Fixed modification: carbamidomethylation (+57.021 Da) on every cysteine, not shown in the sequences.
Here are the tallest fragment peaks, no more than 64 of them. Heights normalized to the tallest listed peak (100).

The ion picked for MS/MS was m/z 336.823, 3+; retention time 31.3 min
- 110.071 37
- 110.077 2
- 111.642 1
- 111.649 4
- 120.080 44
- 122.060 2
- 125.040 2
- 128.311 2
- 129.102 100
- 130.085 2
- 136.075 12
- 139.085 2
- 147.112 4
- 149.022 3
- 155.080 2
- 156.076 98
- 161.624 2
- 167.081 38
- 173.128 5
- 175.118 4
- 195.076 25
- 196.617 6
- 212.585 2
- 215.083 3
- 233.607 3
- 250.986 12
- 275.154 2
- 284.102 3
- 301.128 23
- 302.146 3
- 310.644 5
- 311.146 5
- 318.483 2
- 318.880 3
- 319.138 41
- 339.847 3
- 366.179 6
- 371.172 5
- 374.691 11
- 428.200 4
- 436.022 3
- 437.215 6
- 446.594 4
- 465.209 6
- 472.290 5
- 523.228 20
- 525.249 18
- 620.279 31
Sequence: EMKPGFYH, very strong
Share of listed intensity explained: 58%; From protein: Heparan sulfate 2-O-sulfotransferase 1 (HS2ST1, Q7LGA3); Protein's organism: Homo sapiens; Order taken from the database: E1-M2
Peak labels: H immonium = 110.071, F immonium = 120.080, Y immonium = 136.075, internal PG = 155.080, y1 = 156.076, y3^2 = 233.607, y2-H2O = 301.128, internal PGF = 302.146, y5^2 = 310.644, y2 = 319.138, y6-NH3^2 = 366.179, b3-H2O = 371.172, y6^2 = 374.691, internal PGFY = 465.209, y4 = 523.228, b5-H2O = 525.249, y5 = 620.279

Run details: The origin of the sample is Homo sapiens. Precursors were fragmented using HCD.